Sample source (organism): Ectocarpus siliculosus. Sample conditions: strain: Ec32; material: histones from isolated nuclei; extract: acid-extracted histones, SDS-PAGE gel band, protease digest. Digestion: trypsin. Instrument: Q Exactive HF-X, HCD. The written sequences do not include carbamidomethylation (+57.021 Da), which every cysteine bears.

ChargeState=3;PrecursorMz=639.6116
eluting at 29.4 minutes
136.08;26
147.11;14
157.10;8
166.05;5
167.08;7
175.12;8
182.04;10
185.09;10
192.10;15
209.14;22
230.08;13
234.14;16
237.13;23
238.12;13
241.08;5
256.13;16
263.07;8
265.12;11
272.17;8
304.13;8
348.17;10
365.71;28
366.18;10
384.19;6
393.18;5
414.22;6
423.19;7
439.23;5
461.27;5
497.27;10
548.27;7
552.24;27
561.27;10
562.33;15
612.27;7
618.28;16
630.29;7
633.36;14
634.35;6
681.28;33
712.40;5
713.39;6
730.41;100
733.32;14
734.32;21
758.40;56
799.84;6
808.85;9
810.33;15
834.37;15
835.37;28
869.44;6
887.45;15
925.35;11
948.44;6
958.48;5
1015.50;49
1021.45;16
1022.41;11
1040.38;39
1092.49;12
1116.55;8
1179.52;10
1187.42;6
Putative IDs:
1. HVEGEEEDDM[Oxidation]PATNLSK (99%)
Calculated monoisotopic mass: 1915.8106 Da; Precursor mass error: +1.3 ppm; Explained intensity: 44%; Bond coverage: 12 of 16; Protein: Thioredoxin reductase (Esi_0051_0039, D7G3G5); Taxon: Ectocarpus siliculosus
Matched peaks: 147.11 is y1, 209.14 is a2, 234.14 is y2, 263.07 is internal DM[Oxidation], 348.17 is b3-H2O, 365.71 is y7^2, 366.18 is b3, 384.19 is internal PATN, 423.19 is b4, 439.23 is y8^2, 461.27 is y4, 497.27 is internal PATNL, 552.24 is b5, 618.28 is precursor-CH4SO^3, 633.36 is y6, 681.28 is b6, 712.40 is y7-H2O, 713.39 is y7-NH3, 730.41 is y7, 810.33 is b7, 925.35 is b8, 1040.38 is b9, 1187.42 is b10